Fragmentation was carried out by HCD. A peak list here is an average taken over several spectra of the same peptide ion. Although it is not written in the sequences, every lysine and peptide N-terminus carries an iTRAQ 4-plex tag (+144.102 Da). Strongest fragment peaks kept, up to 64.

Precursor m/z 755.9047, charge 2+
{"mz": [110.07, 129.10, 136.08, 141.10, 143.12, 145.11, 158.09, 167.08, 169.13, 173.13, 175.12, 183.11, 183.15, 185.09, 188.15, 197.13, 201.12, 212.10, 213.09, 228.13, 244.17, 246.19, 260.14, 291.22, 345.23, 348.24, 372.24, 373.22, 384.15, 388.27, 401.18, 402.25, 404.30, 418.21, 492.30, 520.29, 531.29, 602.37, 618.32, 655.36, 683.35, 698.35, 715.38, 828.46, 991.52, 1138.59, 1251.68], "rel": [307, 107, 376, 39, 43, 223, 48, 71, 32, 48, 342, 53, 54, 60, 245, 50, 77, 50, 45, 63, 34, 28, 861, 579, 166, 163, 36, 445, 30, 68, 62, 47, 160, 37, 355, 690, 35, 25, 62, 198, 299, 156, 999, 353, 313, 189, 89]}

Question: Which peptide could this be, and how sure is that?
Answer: DIFYLPSLNER
Probability correct: 99%

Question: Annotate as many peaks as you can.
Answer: 136.08 is Y immonium | 145.11 is cleaved tag | 158.09 is y1-NH3 | 167.08 is internal PS-H2O | 173.13 is internal SL-CO | 175.12 is y1 | 183.11 is internal SL-H2O | 185.09 is internal PS | 201.12 is internal SL | 228.13 is internal LN | 260.14 is b1 | 345.23 is a2 | 373.22 is b2 | 401.18 is y3-NH3 | 418.21 is y3 | 492.30 is a3 | 520.29 is b3 | 531.29 is y4 | 618.32 is y5 | 655.36 is a4 | 683.35 is b4 | 698.35 is y6-NH3 | 715.38 is y6 | 828.46 is y7 | 991.52 is y8 | 1138.59 is y9 | 1251.68 is y10

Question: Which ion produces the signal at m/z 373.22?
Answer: The identity of the m/z 373.22 peak is b2: the first 2 residues (DI), charge 1+.

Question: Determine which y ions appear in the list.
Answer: y1, y3, y4, y5, y6, y7, y8, y9 and y10.

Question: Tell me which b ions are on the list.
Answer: b1, b2, b3 and b4.